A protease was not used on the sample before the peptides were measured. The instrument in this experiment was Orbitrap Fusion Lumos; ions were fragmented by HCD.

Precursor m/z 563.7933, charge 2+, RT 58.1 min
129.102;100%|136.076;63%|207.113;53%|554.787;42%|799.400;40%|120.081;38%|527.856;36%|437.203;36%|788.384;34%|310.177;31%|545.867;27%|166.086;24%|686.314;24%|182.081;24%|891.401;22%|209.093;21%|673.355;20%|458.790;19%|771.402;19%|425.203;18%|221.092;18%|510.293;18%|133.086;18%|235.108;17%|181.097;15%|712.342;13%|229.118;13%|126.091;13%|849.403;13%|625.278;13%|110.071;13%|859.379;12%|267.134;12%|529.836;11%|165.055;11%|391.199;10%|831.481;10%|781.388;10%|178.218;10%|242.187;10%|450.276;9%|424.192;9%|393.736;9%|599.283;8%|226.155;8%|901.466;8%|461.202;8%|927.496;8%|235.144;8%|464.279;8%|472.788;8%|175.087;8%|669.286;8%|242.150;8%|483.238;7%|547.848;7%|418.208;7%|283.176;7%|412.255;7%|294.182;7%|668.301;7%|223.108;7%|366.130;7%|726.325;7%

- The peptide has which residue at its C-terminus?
  The residue is tyrosine (Y).

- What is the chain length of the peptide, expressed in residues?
  It contains 9 residues.

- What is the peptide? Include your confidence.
  QPIDYSLKY (confidence 0.99)

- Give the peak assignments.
  182.081	y1
310.177	y2
510.293	y4
673.355	y5
788.384	y6
901.466	y7
209.093	b2-NH3
437.203	b4-NH3
599.283	b5-H2O
686.314	b6-H2O
799.400	b7-H2O
927.496	b8-H2O
554.787	precursor-H2O^2+
366.130	DYS internal
136.076	Y immonium

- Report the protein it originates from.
  Adenomatous polyposis coli protein (APC, P25054), residues 1175 to 1183.

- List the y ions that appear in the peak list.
  y1, y2, y4, y5, y6 and y7.

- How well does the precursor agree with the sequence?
  Calculated m/z: 563.7926; error: +1.3 ppm.

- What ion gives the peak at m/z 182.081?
  At m/z 182.081 the ion is y1, which denotes the last residue (Y), charge 1+.